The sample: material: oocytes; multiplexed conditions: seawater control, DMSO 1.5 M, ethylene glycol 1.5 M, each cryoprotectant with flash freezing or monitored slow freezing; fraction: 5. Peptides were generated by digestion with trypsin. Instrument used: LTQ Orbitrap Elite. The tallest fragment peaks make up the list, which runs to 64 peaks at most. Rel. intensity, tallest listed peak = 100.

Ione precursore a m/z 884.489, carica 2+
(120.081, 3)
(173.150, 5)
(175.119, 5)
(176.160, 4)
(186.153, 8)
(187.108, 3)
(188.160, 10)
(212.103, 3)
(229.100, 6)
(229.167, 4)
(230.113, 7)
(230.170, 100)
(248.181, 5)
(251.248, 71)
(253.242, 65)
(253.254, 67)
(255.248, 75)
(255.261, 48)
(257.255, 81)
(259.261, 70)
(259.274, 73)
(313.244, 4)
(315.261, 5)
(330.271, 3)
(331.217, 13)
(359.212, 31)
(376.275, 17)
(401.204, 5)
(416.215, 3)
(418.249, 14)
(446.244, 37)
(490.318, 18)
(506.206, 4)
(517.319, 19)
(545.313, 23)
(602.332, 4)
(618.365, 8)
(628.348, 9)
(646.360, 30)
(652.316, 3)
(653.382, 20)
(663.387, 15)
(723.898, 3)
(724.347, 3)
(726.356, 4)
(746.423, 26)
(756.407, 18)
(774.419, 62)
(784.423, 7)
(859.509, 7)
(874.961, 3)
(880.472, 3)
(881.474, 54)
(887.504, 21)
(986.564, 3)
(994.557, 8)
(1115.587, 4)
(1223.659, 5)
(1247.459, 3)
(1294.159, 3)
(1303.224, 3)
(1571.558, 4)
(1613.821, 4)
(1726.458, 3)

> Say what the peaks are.
230.170 (whole tag) | 331.217 (a1+) | 359.212 (b1+) | 376.275 (y1+) | 416.215 (int. SVTQ) | 418.249 (a2+) | 446.244 (b2+) | 490.318 (y2+) | 506.206 (int. PMYN) | 517.319 (a3+) | 545.313 (b3+) | 618.365 (a4+) | 628.348 (b4-H2O+) | 646.360 (b4+) | 653.382 (y3+) | 746.423 (a5+) | 756.407 (b5-H2O+) | 774.419 (b5+) | 784.423 (y4+) | 859.509 (a6+) | 881.474 (y5+) | 887.504 (b6+) | 994.557 (y6+) | 1115.587 (b8+) | 1223.659 (y8+)

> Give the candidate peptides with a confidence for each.
[+229.1629]-ESVTQLPMYNK[+229.1629] (high, 99%)